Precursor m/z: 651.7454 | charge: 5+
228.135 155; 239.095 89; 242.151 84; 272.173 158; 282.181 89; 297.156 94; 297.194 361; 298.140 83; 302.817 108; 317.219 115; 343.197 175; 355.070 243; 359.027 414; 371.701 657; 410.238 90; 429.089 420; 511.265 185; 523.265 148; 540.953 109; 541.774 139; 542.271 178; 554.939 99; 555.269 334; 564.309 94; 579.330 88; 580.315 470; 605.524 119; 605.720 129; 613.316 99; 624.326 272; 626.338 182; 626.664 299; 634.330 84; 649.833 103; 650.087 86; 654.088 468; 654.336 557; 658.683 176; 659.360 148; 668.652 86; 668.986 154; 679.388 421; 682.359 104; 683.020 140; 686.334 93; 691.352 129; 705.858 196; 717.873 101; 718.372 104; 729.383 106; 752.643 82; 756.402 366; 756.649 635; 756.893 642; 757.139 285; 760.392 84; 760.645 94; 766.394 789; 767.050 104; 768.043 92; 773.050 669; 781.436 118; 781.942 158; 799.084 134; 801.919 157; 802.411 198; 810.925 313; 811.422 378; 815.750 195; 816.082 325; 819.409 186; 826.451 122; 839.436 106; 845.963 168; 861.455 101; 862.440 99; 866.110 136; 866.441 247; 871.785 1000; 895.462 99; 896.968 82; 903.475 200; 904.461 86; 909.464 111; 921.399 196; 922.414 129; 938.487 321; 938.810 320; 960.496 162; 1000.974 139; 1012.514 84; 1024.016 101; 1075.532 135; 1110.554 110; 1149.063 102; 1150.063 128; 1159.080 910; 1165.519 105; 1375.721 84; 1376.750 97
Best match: TLQVSLPAKPANDNDEFEKQRTAAIAEVAK [90%]
Modified residues: none
Elemental formula: C141H232N40O48
Precursor mass error: -1.1 ppm
Cleavages seen: 14 of 29
From protein: Tudor domain-containing protein 3 (Tdrd3, Q91W18)
Location: 207-236
Protein's organism: Mus musculus
Assignments: 317.219 is y(3); 579.330 is y(11)++; 781.436 is y(14)++; 845.963 is y(15)++; 564.309 is y(15)+++; 903.475 is y(16)++; 960.496 is y(17)++; 1110.554 is y(20)++; 1159.080 is y(21)++; 773.050 is y(21)+++; 815.750 is y(22)+++; 839.436 is y(23)+++; 871.785 is y(24)+++; 909.464 is y(25)+++; 938.487 is y(26)+++; 343.197 is b(3); 1150.063 is y(21)-H2O++; 659.360 is b(13)-H2O++; 282.181 is int(LPA); 297.194 is int(PAK); 781.942 is y(14)++ isotope; 816.082 is y(22)+++ isotope

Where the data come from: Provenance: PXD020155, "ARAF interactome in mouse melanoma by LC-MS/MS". The sample comes from Mus musculus. Conditions of this sample: strain: NRAS-mutated mouse melanoma cells; material: cultured melanoma cells; medium: HAM F-12 with 10% fetal bovine serum; extract: anti-ARAF immunoprecipitation, on-bead tryptic digest. The digestion used trypsin. Instrument used: Q Exactive HF-X. Fragmentation used: HCD.